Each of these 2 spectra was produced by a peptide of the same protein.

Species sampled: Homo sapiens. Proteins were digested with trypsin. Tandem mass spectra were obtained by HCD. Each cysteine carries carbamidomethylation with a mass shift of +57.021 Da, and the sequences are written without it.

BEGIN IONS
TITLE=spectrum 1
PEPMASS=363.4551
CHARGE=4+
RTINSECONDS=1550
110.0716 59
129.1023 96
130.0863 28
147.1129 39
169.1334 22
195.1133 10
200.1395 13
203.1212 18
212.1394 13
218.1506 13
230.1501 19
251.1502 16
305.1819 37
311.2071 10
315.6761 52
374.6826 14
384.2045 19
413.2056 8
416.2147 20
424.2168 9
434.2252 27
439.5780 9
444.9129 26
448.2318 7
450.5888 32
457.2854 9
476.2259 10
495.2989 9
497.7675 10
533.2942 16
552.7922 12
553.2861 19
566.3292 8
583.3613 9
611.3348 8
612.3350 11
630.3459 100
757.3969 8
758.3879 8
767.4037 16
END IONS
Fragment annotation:
147.1129 y1
218.1506 y2
305.1819 y3
434.2252 y4
533.2942 y5
630.3459 y6
315.6761 y6^2
767.4037 y7
384.2045 y7^2
497.7675 y9^2
611.3348 y11^2
450.5888 y12^3
230.1501 b2
129.1023 y1-H2O
130.0863 y1-NH3
200.1395 y2-H2O
416.2147 y4-H2O
612.3350 y6-H2O
552.7922 y10-H2O^2
553.2861 y10-NH3^2
212.1394 b2-H2O
311.2071 b3-H2O
251.1502 int IH
413.2056 int PVES
110.0716 imm H
Proposed sequence: TKVQNIHPVESAK [very strong]

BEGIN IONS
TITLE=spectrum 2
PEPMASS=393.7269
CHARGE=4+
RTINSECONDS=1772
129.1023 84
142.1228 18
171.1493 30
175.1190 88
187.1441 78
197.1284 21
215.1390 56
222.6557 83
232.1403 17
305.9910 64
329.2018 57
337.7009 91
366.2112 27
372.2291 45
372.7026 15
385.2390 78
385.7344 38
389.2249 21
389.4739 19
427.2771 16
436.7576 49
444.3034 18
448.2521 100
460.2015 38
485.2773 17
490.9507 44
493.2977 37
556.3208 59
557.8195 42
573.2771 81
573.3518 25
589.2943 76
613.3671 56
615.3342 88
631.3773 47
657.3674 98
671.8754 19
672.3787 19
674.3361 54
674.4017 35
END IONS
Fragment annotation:
175.1190 y1
232.1403 y2
436.7576 y7^2
493.2977 y8^2
329.2018 y8^3
557.8195 y9^2
615.3342 y10^2
671.8754 y11^2
448.2521 y11^3
490.9507 y12^3
389.2249 precursor-H2O^4
389.4739 precursor-NH3^4
672.3787 y11^2 13C
Proposed sequence: TKLDELKRQEVGR [very strong]

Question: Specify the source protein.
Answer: Nucleobindin-2 (NUCB2, P80303).

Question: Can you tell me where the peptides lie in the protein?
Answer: TKVQNIHPVESAK (32-44), TKLDELKRQEVGR (101-113).

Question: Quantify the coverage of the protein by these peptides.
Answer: The protein has 420 residues and they cover 26 of them (6%).